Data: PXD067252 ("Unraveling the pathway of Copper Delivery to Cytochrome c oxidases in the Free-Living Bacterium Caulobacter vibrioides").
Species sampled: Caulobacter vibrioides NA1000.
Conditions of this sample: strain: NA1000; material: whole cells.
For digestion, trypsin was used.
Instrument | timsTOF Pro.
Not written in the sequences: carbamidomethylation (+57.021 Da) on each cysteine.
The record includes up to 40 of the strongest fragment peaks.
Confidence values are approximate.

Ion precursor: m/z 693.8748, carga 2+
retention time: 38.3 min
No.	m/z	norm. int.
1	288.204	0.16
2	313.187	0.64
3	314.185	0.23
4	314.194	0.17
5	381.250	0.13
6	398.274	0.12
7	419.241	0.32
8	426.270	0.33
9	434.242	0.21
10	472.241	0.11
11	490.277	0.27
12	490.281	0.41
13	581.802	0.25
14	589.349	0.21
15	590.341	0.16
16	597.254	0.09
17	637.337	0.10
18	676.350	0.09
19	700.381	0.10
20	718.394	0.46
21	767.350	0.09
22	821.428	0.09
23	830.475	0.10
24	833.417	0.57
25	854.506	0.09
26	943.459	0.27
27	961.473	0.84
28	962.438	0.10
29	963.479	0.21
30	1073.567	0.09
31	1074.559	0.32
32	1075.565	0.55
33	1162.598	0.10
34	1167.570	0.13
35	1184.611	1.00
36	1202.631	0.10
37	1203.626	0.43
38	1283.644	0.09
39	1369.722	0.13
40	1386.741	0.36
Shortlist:
1. LAQLQDEVAMLR - 0.99
Share of listed intensity explained: 63%; Cleavages seen: 10 of 11; Measured neutral mass: 1385.735 Da; Stretches of unproven order: L11-R12
Matched peaks: 1184.611 -> y10-H2O, 961.473 -> y8, 313.187 -> b3, 833.417 -> y7, 718.394 -> y6, 490.281 -> y4, 1386.741 -> p, 426.270 -> b4, 419.241 -> y3, 1074.559 -> y9, 943.459 -> y8-H2O, 589.349 -> y5, 288.204 -> y2, 398.274 -> a4, 472.241 -> y8-H2O++, 637.337 -> y11++, 700.381 -> y6-H2O, 1202.631 -> y10